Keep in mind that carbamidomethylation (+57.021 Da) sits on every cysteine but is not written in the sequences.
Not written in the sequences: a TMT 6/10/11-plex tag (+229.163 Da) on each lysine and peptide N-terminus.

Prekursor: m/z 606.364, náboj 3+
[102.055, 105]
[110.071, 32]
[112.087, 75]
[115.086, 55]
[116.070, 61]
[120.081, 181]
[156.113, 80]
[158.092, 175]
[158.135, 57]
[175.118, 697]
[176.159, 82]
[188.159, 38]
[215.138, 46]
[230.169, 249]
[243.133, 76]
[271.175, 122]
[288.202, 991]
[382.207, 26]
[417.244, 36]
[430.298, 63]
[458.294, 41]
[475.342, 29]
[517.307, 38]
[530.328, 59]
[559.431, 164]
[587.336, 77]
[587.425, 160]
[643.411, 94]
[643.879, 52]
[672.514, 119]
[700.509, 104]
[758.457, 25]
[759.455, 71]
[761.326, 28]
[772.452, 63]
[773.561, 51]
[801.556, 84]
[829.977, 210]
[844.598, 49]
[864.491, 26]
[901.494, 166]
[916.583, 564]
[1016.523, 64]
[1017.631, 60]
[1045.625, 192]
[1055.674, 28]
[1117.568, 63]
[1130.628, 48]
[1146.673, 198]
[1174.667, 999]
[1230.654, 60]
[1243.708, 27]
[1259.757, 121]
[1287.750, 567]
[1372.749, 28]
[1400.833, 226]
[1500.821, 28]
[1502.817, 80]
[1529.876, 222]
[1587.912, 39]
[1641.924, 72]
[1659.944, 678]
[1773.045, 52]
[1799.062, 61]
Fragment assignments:
* 175.118 = y1 +R
* 288.202 = y2 +L
* 417.244 = y3 +E
* 530.328 = y4 +L
* 643.411 = y5 +I
* 772.452 = y6 +E
* 901.494 = y7 +E
* 1016.523 = y8 +D
* 1117.568 = y9 +T
* 1230.654 = y10 +L
* 587.425 = b1 +K
* 700.509 = b2 +L
* 801.556 = b3 +T
* 916.583 = b4 +D
* 1045.625 = b5 +E
* 1174.667 = b6 +E
* 1287.750 = b7 +I
* 1400.833 = b8 +L
* 1529.876 = b9 +E
* 158.092 = y1-NH3
* 271.175 = y2-NH3
* 559.431 = a1
* 672.514 = a2
* 773.561 = a3
* 1017.631 = a5
* 1146.673 = a6
* 1259.757 = a7
* 215.138 = LT internal
* 243.133 = EI internal
* 102.055 = Imm-E
* 112.087 = Imm-R-NH3
* 230.169 = whole tag
Best hit: KLTDEEILELR
Match confidence: secure
Chemical formula: C75[13C]8H143N17[15N]2O25; Calculated mass: 1816.0712 Da; Cleavages seen: 10 of 10; Organism: Nematostella vectensis; Residues the ladder does not order: none

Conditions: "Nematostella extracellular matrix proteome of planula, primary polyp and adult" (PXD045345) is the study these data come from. Material from Nematostella vectensis was analysed. Sample details: material: decellularized mesoglea (extracellular matrix). The enzyme used for digestion was trypsin. Mass spectrometer: Q Exactive.